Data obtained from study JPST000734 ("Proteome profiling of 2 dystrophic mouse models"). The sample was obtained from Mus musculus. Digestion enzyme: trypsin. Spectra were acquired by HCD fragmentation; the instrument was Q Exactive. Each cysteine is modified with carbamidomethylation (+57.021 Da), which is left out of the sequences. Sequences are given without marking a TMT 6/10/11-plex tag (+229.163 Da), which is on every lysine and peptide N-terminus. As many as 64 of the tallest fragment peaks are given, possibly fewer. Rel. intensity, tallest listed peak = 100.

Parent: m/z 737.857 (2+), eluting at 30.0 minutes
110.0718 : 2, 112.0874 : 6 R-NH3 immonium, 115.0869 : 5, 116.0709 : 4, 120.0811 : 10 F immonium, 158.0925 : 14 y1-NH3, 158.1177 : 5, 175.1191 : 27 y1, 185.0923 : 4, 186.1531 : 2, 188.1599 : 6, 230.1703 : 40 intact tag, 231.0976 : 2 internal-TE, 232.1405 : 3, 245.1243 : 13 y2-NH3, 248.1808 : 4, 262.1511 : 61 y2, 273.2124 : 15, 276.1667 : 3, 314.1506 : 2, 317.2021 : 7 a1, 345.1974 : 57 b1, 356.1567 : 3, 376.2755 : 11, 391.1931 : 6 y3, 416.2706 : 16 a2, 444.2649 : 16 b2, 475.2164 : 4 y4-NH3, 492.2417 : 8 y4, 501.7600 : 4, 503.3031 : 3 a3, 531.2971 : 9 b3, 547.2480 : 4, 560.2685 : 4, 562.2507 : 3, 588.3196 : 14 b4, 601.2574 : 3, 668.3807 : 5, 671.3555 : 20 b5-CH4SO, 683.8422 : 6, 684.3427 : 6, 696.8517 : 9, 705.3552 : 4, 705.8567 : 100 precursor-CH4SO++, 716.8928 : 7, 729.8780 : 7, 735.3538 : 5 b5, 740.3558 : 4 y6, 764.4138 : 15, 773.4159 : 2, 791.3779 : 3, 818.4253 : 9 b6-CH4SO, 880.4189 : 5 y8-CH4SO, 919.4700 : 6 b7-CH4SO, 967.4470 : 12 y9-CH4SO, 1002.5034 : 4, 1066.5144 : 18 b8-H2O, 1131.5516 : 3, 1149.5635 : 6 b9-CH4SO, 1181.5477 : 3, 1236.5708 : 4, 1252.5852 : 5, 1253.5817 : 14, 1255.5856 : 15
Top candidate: DVSGM(ox)FTTESR
Probability correct: 99%
Modifications: oxidation on M5
Share of listed intensity explained: 72%
Protein: Cleavage and polyadenylation specificity factor subunit 1 (Cpsf1, Q9EPU4)
Protein's organism: Mus musculus
Order not fixed by the main ion series: F6-T7